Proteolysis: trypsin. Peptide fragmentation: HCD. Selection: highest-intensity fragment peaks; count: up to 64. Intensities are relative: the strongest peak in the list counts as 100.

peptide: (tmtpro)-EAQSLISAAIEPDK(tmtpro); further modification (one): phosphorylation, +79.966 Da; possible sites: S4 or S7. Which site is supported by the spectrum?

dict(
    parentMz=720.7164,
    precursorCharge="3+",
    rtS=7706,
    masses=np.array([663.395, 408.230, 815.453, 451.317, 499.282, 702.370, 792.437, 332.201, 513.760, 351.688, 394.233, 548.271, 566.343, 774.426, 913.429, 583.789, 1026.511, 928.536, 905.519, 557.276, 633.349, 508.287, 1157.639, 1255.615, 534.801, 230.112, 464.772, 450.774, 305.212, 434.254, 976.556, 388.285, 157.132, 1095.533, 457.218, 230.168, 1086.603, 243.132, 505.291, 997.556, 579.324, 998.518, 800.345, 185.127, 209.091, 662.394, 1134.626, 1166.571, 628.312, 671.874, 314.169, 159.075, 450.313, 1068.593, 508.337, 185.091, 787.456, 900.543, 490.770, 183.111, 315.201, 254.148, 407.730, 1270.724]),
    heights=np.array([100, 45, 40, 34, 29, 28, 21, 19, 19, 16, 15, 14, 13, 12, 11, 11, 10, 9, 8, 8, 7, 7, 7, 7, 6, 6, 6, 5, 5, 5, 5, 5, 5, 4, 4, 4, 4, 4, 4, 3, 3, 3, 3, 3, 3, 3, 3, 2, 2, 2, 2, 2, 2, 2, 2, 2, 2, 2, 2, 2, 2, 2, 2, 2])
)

Evidence: b4 at 800.345, b5 at 913.429 and b6 at 1026.511. Fits S4. Does not fit S7. The modification is located at S4, i.e. (tmtpro)-EAQS(ph)LISAAIEPDK(tmtpro).

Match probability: 99%
Annotated peaks:
157.132	int AI-CO
159.075	int SA
185.127	int AI
230.112	int SAA
243.132	int IE
305.212	intact tag
314.169	int AIE
332.201	y3 2+
434.254	b1
451.317	y1
505.291	b2
566.343	y2
633.349	b3
663.395	y3
702.370	b4-H3PO4
774.426	y4-H2O
792.437	y4
800.345	b4
815.453	b5-H3PO4
905.519	y5
913.429	b5
928.536	b6-H3PO4
976.556	y6
998.518	a6
1026.511	b6
1086.603	b8-H3PO4
1095.533	b7-H2O
1134.626	y8
1157.639	b9-H3PO4
1166.571	b8-H2O
1255.615	b9
1270.724	b10-H3PO4